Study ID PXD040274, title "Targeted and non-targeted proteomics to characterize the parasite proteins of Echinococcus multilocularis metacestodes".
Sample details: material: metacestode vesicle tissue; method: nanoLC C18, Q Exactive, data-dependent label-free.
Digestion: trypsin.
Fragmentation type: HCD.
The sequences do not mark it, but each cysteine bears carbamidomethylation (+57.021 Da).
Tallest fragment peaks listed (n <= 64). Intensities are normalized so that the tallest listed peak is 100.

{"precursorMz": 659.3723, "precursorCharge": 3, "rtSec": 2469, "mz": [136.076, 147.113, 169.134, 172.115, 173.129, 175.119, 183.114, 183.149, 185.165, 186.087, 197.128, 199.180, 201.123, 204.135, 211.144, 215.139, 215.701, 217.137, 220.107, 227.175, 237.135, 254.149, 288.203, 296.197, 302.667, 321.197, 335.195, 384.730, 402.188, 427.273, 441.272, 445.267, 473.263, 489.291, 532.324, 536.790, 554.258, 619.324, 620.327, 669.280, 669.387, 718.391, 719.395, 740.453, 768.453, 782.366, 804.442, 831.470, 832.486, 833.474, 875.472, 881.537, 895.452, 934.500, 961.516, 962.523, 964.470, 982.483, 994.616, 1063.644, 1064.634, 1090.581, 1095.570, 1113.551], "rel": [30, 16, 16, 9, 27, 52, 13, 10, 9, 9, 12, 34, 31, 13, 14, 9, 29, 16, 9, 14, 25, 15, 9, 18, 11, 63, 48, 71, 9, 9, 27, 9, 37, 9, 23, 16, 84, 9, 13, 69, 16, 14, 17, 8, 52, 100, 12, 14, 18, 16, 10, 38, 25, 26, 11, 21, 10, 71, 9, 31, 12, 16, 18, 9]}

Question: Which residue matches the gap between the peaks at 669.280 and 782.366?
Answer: Subtraction gives 113.086, which matches the residue mass of leucine or isoleucine (L/I) (113.084).

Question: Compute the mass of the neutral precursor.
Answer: It comes to 1975.095 Da, via (m/z − 1.00728) × 3.

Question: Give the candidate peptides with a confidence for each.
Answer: VHVHPVVLLSIIDSYER
Estimated confidence: almost certain

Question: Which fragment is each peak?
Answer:
- 175.119: y1
- 554.258: y4
- 669.280: y5
- 782.366: y6
- 895.452: y7
- 982.483: y8
- 1095.570: y9
- 237.135: b2
- 473.263: b4
- 669.387: b6
- 335.195: b6^2
- 768.453: b7
- 384.730: b7^2
- 881.537: b8
- 441.272: b8^2
- 994.616: b9
- 964.470: y8-H2O
- 1063.644: b10-H2O
- 532.324: b10-H2O^2
- 445.267: a4
- 740.453: a7
- 169.134: int(PV-CO)
- 173.129: int(LS-CO)
- 183.114: int(LS-H2O)
- 197.128: int(PV)
- 199.180: int(LL-CO)
- 201.123: int(LS)
- 227.175: int(LL)
- 296.197: int(PVV)
- 136.076: imm Y

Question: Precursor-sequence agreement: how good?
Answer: The calculated value is m/z 659.3703, and the resulting error is +3.0 ppm.

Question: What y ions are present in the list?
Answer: y1, y4, y5, y6, y7, y8 and y9.